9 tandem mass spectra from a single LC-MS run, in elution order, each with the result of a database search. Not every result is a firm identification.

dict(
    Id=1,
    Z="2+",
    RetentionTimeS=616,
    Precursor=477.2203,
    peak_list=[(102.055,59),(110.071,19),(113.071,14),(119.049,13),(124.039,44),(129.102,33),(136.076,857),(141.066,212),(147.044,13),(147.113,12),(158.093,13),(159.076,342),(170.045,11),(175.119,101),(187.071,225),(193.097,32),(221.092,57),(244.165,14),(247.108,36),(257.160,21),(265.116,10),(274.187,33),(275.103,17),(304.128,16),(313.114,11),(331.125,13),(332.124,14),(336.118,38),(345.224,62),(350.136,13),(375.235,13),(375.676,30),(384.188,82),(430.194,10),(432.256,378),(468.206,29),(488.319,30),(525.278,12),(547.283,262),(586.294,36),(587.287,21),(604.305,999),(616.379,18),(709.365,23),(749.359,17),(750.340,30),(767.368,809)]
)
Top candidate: GEYGDSAVR
Match confidence: high
Precursor neutral mass: 952.426 Da
Residues the ladder does not order: G1-E2
Peaks accounted for:
102.055	Imm-E
136.076	Imm-Y
158.093	y1-NH3
159.076	a2
175.119	y1
187.071	b2
193.097	YG-CO internal
221.092	YG internal
257.160	y2-NH3
274.187	y2
331.125	GDSA internal
332.124	b3-H2O
336.118	YGD internal
345.224	y3
350.136	b3
375.676	y7-NH3++
384.188	y7++
432.256	y4
547.283	y5
586.294	y6-H2O
604.305	y6
749.359	y7-H2O
750.340	y7-NH3
767.368	y7

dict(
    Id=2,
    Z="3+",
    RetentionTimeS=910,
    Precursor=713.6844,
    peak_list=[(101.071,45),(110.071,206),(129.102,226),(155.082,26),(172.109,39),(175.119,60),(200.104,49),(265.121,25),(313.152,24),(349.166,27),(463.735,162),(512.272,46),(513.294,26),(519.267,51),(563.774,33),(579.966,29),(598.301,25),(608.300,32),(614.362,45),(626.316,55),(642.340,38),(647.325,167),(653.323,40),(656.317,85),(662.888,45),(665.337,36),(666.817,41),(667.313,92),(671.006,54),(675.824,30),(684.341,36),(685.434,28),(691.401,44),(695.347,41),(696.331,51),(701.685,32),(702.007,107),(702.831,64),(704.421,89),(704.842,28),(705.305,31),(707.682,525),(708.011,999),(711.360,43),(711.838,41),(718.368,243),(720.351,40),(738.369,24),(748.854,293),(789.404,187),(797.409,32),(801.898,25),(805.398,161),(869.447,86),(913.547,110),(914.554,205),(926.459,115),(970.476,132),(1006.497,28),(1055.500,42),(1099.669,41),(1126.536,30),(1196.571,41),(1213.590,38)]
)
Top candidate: QASDKLGQGGAAEHAAQAVC(+71.04)R
Match confidence: fairly high
Precursor neutral mass: 2138.031 Da
Residues the ladder does not order: Q1-A2, S3-D4, G9-A11, A18-V19
Peaks accounted for:
101.071	a1
110.071	Imm-H
172.109	a2
175.119	y1
200.104	b2
349.166	y2
463.735	y8++
519.267	y4
563.774	y10++
626.316	b6-NH3
647.325	y5
656.317	y13++
666.817	b14-H2O++
667.313	b14-NH3++
675.824	b14++
702.831	b15-NH3++
707.682	prec-H2O+++
708.011	prec-NH3+++
711.838	y14-NH3++
718.368	y6
720.351	y14++
748.854	y15++
789.404	y7
801.898	b17-H2O++
805.398	y16++
869.447	y17++
926.459	y8
970.476	y19++
1055.500	y9
1126.536	y10
1196.571	b13-NH3
1213.590	b13

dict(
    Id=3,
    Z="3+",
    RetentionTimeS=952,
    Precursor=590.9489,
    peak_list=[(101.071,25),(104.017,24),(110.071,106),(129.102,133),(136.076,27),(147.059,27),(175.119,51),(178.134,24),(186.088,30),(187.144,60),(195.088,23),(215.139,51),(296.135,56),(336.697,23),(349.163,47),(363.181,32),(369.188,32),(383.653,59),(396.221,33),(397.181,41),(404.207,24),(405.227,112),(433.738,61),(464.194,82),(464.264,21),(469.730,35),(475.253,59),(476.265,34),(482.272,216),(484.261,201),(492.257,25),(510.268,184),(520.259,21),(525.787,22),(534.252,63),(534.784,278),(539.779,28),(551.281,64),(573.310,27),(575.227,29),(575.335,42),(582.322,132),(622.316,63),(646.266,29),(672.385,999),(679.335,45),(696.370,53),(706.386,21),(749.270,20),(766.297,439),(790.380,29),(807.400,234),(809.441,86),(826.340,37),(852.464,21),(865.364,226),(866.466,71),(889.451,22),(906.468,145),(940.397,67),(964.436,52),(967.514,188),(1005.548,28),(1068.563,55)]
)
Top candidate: KSTAYAGQVVC(+71.04)QDACR
Match confidence: medium
Precursor neutral mass: 1769.825 Da
Peaks accounted for:
101.071	Imm-Q
136.076	Imm-Y
175.119	y1
349.163	y3
383.653	y6++
404.207	b8++
464.194	y4
534.252	b5-NH3
551.281	b5
575.227	y5-NH3
622.316	b6
679.335	b7
749.270	y6-NH3
766.297	y6
790.380	b8-NH3
807.400	b8
865.364	y7
889.451	b9-NH3
906.468	b9
964.436	y8
1005.548	b10

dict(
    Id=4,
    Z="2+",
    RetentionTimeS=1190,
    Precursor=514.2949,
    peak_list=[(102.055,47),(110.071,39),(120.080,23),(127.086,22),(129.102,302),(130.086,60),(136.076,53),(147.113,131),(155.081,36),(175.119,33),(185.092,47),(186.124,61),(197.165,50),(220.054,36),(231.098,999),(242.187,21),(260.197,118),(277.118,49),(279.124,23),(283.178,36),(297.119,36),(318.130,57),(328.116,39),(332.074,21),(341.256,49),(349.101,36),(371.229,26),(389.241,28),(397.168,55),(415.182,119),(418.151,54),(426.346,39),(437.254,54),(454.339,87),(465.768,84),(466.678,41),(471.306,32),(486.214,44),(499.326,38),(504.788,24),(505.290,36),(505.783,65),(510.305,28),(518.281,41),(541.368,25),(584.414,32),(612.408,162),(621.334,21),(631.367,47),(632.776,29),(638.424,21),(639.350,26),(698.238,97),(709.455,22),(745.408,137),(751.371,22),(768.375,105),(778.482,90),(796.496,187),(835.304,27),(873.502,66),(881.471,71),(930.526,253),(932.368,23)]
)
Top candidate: PGKNLEELK
Match confidence: high
Precursor neutral mass: 1026.575 Da
Residues the ladder does not order: none
Peaks accounted for:
102.055	Imm-E
127.086	a2
129.102	y1-H2O
130.086	y1-NH3
147.113	y1
155.081	b2
242.187	y2-H2O
260.197	y2
283.178	b3
371.229	y3-H2O
389.241	y3
437.254	y7++
465.768	y8++
505.290	prec-H2O++
505.783	prec-NH3++
510.305	b5
518.281	y4
621.334	b6-H2O
631.367	y5
639.350	b6
745.408	y6
751.371	b7-NH3
768.375	b7
873.502	y7
881.471	b8
930.526	y8

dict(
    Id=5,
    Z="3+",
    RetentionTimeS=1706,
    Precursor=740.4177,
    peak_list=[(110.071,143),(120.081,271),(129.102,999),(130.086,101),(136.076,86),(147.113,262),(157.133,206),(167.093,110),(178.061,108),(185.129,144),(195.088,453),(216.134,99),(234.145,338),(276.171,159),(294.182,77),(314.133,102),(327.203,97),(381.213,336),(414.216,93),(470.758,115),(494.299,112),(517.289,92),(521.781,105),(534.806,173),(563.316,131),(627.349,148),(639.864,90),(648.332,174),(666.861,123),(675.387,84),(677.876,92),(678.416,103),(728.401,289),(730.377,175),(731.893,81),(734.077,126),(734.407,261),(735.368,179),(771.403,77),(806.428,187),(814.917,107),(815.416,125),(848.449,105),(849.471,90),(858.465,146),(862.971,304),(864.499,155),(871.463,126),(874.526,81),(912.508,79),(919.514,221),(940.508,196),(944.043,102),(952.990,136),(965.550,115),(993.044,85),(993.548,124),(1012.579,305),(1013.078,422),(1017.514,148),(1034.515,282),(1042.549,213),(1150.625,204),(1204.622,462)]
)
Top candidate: GHHERLPLKGQTWALIFSK with an M+1 precursor
Match confidence: high
Precursor neutral mass: 2218.231 Da (M+1 peak)
Residues the ladder does not order: G1-H2, E4-L6
Peaks accounted for:
110.071	Imm-H
120.081	Imm-F
129.102	y1-H2O
130.086	y1-NH3
147.113	y1
157.133	AL-CO internal
167.093	a2
185.129	AL internal
195.088	b2
216.134	y2-H2O
234.145	y2
314.133	b3-H2O
381.213	y3
414.216	b7++
470.758	b8++
494.299	y4
534.806	b9++
563.316	b10++
627.349	b11++
639.864	y11++
675.387	y17+++
677.876	b12++
678.416	y6
730.377	b6
734.077	prec-H2O+++
734.407	prec-NH3+++
806.428	b14++
862.971	b15++
864.499	y7
919.514	b16++
940.508	b8
944.043	y16++
965.550	y8
993.044	b17++
993.548	b17++ iso1
1012.579	y17++
1013.078	y17++ iso1
1150.625	y10

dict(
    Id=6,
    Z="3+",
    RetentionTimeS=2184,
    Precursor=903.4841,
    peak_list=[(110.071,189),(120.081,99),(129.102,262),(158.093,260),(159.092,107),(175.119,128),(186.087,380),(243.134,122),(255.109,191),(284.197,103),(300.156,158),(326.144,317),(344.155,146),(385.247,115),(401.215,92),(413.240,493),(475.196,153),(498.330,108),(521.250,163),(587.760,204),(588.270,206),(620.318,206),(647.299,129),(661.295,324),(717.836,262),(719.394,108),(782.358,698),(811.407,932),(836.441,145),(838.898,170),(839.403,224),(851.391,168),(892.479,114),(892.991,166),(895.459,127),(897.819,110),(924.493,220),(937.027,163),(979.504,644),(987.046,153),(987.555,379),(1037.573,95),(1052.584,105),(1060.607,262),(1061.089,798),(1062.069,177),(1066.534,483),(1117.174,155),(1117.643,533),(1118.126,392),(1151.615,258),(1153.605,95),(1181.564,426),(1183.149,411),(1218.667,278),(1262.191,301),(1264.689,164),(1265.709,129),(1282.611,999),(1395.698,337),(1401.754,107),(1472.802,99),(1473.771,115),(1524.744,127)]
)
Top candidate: NASAMLFTSAKIAHLNLLPQGQPER with an M+1 precursor
Match confidence: fairly high
Could also be: NASAMLFTSAKIAHLN(+0.98)LLPQGQPER [very low]
The 1 Da shift has two readings: isotope or deamidation.
Precursor neutral mass: 2707.430 Da (M+1 peak)
Residues the ladder does not order: N1-A2, S3-A4, T8-I12, P19-Q22, P23-E24
Peaks accounted for, taking the likeliest candidate:
110.071	Imm-H
120.081	Imm-F
158.093	a2
175.119	y1
186.087	b2
255.109	b3-H2O
326.144	b4-H2O
344.155	b4
401.215	y3
475.196	b5
588.270	b6
811.407	y7
892.479	b17++
924.493	y8
987.046	y18++
987.555	y18++ iso1
1037.573	y9
1052.584	b20-H2O++
1151.615	y10
1264.689	y11
1401.754	y12
1472.802	y13

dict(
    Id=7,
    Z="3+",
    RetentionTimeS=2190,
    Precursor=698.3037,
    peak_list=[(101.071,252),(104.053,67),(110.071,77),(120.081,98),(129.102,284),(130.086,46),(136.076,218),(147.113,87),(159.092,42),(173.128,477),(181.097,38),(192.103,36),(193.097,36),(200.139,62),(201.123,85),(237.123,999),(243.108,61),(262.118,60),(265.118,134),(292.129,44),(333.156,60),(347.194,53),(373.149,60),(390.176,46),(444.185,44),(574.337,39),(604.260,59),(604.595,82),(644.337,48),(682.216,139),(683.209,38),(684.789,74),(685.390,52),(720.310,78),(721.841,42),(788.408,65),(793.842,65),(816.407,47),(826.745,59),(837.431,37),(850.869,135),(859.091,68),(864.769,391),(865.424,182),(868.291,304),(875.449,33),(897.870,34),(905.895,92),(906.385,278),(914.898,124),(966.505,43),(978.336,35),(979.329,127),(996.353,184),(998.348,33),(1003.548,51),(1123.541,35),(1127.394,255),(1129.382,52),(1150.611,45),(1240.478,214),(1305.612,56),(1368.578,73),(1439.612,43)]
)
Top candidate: TYQNFAKLMQW(+15.99)CDDCT(-18.01)K
Match confidence: fairly high
Precursor neutral mass: 2091.889 Da
Residues the ladder does not order: T1-Y2, W11-D14, C15-T16
Peaks accounted for:
101.071	Imm-Q
104.053	Imm-M
120.081	Imm-F
129.102	y1-H2O
130.086	y1-NH3
136.076	Imm-Y
147.113	y1
159.092	Imm-W
200.139	AK internal
237.123	a2
243.108	QN internal
262.118	NF internal
265.118	b2
292.129	YQ internal
333.156	y3
390.176	QNF internal
684.789	y11++
720.310	y12++
793.842	y13++
850.869	y14++
868.291	y7
905.895	y15-H2O++
906.385	y15-NH3++
914.898	y15++
966.505	b8
978.336	y8-H2O
979.329	y8-NH3
996.353	y8
1127.394	y9
1240.478	y10
1368.578	y11
1439.612	y12

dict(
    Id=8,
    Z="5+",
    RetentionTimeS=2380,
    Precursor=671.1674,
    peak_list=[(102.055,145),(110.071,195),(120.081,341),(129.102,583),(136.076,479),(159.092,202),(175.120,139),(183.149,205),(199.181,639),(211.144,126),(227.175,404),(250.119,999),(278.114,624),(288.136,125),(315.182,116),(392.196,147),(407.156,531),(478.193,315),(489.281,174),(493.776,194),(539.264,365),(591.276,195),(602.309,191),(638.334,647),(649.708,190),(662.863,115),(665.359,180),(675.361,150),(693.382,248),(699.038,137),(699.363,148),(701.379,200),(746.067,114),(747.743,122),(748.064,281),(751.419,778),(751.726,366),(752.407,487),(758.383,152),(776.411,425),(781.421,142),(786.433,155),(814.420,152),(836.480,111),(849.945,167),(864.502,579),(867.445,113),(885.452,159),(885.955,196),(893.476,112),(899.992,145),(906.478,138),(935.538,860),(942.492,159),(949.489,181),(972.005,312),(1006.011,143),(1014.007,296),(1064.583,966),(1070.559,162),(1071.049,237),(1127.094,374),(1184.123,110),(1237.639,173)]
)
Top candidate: LLEQAALSC(+71.04)PVKHSLHPDIEIPITWKWVG
Match confidence: very low
Precursor neutral mass: 3350.801 Da
Peaks accounted for:
102.055	Imm-E
110.071	Imm-H
159.092	Imm-W
199.181	a2
227.175	b2
489.281	y4
493.776	y8++
602.309	TWKW internal
662.863	b12++
675.361	y5
751.726	b20+++
752.407	y19+++
776.411	y6
893.476	y15-H2O++
899.992	b16++
1006.011	b18++
1127.094	b20++

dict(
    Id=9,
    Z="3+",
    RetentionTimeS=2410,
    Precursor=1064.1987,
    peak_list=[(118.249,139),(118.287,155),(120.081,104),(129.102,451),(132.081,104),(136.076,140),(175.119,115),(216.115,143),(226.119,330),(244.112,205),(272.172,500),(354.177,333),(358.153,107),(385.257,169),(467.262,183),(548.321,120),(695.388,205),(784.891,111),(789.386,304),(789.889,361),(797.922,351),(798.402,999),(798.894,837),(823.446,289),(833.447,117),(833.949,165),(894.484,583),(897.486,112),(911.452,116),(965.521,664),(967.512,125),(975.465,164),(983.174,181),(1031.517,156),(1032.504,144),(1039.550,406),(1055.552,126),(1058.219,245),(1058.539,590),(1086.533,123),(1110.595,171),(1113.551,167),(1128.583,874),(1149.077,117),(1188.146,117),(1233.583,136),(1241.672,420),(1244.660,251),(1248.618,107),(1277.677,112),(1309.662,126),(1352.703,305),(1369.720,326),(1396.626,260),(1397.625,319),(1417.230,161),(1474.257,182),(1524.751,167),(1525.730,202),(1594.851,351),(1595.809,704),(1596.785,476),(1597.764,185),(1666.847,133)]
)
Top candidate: GWNESELN(+0.98)RFYKAPQQLYAAQFYIPR
Match confidence: medium
Precursor neutral mass: 3189.574 Da
Peaks accounted for:
120.081	Imm-F
136.076	Imm-Y
175.119	y1
216.115	a2
226.119	PQ internal
244.112	b2
272.172	y2
354.177	PQQ internal
358.153	b3
385.257	y3
467.262	PQQL internal
548.321	y4
695.388	y5
797.922	y13++
823.446	y6
833.447	y14++
833.949	y14++ iso1
894.484	y7
897.486	y15++
965.521	y8
975.465	b16++
1058.539	prec-NH3+++
1113.551	b18++
1128.583	y9
1241.672	y10
1244.660	y20++
1248.618	b21++
1352.703	y22++
1369.720	y11
1397.625	b11
1417.230	y23++
1474.257	y24++
1525.730	b12
1594.851	y13

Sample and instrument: In terms of species, the sample is from Akkermansia muciniphila ATCC BAA-835. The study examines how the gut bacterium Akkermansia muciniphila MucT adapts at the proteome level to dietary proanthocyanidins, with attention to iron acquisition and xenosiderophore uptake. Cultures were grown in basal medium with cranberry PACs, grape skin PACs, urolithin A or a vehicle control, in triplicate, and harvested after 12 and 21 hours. Recorded for this sample: strain: MucT (ATCC BAA-835); material: cells; medium: basal medium; treatment: vehicle control; time: 21 h. Protease for the digest: trypsin. Spectra were recorded on Orbitrap Exploris 480 using HCD fragmentation.